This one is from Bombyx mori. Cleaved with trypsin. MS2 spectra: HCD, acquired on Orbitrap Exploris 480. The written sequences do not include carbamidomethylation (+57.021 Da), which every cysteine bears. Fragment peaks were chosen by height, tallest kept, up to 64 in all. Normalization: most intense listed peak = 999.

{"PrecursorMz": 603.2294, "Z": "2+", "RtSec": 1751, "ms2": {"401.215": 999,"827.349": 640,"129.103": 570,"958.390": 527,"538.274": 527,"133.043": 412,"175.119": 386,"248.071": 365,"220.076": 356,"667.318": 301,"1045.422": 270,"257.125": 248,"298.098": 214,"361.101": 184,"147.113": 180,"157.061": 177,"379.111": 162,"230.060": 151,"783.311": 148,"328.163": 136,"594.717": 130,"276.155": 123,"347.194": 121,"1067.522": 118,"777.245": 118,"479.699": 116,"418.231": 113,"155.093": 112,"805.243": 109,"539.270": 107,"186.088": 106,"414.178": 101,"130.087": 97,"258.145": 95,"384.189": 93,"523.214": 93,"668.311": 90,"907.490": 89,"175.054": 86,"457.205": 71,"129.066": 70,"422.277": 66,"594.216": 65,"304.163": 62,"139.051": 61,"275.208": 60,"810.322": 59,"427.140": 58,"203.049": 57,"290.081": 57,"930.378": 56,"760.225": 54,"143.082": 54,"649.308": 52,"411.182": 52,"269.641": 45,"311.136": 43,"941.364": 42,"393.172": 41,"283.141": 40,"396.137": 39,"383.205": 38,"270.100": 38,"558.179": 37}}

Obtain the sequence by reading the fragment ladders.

The precursor sits at m/z 603.2294 with charge 2+, so the neutral mass is 1204.444 Da.

y ions read from the C-terminal end; the starting point is water plus a proton (19.018):
y1 175.119: +156.101 = R
y2 304.163: +129.044 = E
y3 401.215: +97.052 = P
y4 538.274: +137.059 = H
y5 667.318: +129.044 = E
y6 827.349: +160.031 = C(+57.02)
y7 958.390: +131.041 = M
y8 1045.422: +87.032 = S
Last y ion to MH+: 160.03 = C(+57.02)

The b ions, taken from the N-terminus, build up from a proton (1.007):
b2 248.071: +247.064 = perhaps C(+57.02) + S (order unknown)
b3 379.111: +131.040 = M
b? 805.243: +426.132 = a stretch that the mass alone does not identify
From: last b ion; to: whole peptide (MH+ - H2O); difference: 382.20 = a stretch that the mass alone does not identify

Peptide: CSMCEHPER | calculated mass: 1204.442 Da.

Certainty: very strong
Fragment assignments:
a1 133.043
y1 175.119
a2 220.076
b2-H2O 230.060
b2 248.071
y4 2+ 269.641
internal CE 290.081
y2 304.163
b3-H2O 361.101
b3 379.111
y3-H2O 383.205
y3-NH3 384.189
y3 401.215
y6 2+ 414.178
internal CEH 427.140
y7 2+ 479.699
y8 2+ 523.214
y4 538.274
internal MCEH 558.179
prec-NH3 2+ 594.717
y5-H2O 649.308
y5 667.318
a6 777.245
b6 805.243
y6-NH3 810.322
y6 827.349
y7-NH3 941.364
y7 958.390
y8 1045.422